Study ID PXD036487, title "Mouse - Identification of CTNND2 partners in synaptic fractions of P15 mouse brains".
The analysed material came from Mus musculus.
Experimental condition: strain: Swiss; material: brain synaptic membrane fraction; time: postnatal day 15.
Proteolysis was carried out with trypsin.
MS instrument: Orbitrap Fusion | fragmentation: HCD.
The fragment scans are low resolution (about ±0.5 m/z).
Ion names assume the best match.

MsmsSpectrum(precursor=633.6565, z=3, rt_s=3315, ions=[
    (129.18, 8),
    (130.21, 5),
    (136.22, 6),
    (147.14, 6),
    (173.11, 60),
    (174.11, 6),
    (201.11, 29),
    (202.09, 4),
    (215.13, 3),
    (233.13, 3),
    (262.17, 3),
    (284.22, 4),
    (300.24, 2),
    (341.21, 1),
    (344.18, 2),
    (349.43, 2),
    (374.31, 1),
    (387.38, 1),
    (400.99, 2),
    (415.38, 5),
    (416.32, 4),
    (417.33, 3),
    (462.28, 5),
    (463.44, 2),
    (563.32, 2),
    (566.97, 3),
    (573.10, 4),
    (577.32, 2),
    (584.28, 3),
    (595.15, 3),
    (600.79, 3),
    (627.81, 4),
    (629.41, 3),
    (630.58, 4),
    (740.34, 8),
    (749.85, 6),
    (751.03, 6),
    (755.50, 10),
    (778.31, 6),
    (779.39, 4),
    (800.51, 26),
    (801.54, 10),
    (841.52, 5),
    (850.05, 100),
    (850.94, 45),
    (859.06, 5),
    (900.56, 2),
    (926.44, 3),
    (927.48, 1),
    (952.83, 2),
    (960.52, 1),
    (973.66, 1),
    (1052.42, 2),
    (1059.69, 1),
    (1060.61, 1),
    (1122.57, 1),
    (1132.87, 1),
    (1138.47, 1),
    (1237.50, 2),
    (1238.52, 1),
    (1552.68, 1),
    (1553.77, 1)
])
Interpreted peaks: 147.14 [y1] | 262.17 [y2] | 462.28 [y4] | 577.32 [y5] | 740.34 [y6] | 926.44 [y8] | 749.85 [y13^2+] | 800.51 [y14^2+] | 850.05 [y15^2+] | 201.11 [b2] | 300.24 [b3] | 129.18 [y1-18] | 173.11 [a2] | 627.81 [parent-18^3+] | 136.22 [immonium Y] | 927.48 [y8 13C]
Leading candidate: TVVTVREGMSVYDSLDK
How sure: very strong, 99%
Formula: C81H135N21O29S | Precursor error: +1.1 ppm | Explained intensity: 60% | Backbone bonds with an ion: 9 of 16 | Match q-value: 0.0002 | From protein: Serine/threonine-protein kinase A-Raf (Araf, P04627) | Location: 31-47 | Species: Mus musculus